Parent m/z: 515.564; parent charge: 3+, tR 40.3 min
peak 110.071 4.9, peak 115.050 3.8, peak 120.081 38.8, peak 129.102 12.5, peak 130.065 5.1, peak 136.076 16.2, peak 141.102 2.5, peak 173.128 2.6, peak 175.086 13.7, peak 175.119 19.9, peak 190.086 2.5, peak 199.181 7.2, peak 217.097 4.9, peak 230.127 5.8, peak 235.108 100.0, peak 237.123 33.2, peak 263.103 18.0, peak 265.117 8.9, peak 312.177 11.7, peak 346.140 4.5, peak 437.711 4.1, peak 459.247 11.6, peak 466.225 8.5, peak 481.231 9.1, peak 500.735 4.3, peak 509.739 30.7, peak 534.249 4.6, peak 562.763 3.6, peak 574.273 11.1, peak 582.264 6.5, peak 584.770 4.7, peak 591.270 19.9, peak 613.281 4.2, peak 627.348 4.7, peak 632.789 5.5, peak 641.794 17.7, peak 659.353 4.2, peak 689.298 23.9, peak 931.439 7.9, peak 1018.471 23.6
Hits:
1. DFTYSK(gg)DDFHR | 99%
Modified residues: a diglycine remnant of ubiquitin on K6 | Theoretical neutral mass: 1543.6692 Da | Matched intensity: 82% | Cleavages seen: 9 of 10 | Protein's organism: Mus musculus | Measured neutral mass: 1543.670 Da
Fragment assignments:
  110.071 imm. H
  120.081 imm. F
  136.076 imm. Y
  175.119 y1+
  230.127 y3++
  235.108 a2+
  237.123 internal TY-CO
  263.103 b2+
  265.117 internal TY
  312.177 y2+
  346.140 b3-H2O+
  459.247 y3+
  466.225 y6++
  500.735 y7-H2O++
  509.739 y7++
  574.273 y4+
  582.264 y8-H2O++
  591.270 y8++
  632.789 y9-H2O++
  641.794 y9++
  689.298 y5+
  931.439 y6+
  1018.471 y7+

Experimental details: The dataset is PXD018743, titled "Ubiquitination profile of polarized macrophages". The sample analysed here came from Mus musculus. The sample: material: macrophages; treatment: vehicle (PBS); extract: K-ε-GG ubiquitin remnant peptide enrichment. The proteins underwent trypsin digestion. Note that the data were acquired on Q Exactive with HCD fragmentation.